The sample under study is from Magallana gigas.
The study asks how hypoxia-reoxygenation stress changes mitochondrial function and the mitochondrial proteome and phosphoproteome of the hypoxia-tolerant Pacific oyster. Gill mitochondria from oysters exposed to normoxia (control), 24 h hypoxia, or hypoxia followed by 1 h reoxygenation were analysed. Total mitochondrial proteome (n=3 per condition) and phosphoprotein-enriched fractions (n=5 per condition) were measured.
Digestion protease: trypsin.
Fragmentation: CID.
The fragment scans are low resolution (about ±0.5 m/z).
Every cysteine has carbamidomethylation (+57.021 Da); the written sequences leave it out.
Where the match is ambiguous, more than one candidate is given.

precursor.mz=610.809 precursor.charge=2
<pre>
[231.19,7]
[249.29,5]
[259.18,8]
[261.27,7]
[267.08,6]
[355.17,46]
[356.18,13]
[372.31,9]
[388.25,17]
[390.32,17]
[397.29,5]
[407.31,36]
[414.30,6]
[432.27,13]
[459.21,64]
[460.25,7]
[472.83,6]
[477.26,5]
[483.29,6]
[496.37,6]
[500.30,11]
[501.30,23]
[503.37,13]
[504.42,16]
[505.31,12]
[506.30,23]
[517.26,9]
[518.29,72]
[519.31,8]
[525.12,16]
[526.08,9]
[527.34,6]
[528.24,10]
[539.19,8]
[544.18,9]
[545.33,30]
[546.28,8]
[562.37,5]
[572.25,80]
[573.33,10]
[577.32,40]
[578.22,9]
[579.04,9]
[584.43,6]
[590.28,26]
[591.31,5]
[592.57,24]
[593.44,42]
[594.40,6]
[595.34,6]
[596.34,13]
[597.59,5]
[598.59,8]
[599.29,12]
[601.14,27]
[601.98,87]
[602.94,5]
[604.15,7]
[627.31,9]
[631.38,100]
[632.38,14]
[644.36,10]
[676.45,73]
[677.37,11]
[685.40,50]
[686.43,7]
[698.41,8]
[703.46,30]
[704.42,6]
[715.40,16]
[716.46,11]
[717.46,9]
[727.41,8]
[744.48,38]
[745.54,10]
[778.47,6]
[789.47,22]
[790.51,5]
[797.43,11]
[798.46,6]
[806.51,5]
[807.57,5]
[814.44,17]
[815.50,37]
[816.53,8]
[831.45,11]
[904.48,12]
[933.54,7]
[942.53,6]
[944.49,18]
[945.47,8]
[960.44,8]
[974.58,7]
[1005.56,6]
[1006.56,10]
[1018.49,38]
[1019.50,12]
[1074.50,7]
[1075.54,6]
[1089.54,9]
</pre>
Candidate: EFEALLQENK
Conf.: very strong, 99%
Modifications: none
Formula: C54H85N13O19
Bond coverage: 8 of 9
Ion assignments:
y5 631.38
precursor-H2O 2+ 601.98
y4 518.29
b4-H2O 459.21
b6-H2O 685.40
y6 744.48
y7 815.50
b6 703.46
b5 590.28
y4-NH3 501.30
y8 944.49
y3 390.32
b7-NH3 814.44
b3-H2O 388.25
y5 isotope 632.38
b7 831.45
y4-H2O 500.30
y6 isotope 745.54
y8 isotope 945.47
b2-H2O 259.18
y4 isotope 519.31
b8 960.44
y6-NH3 727.41
y7 isotope 816.53
y2 261.27
b9 1074.50
b6-H2O isotope 686.43
y8 2+ 472.83
b6 isotope 704.42
b8-H2O 942.53
b4 477.26
b5 isotope 591.31
a2 249.29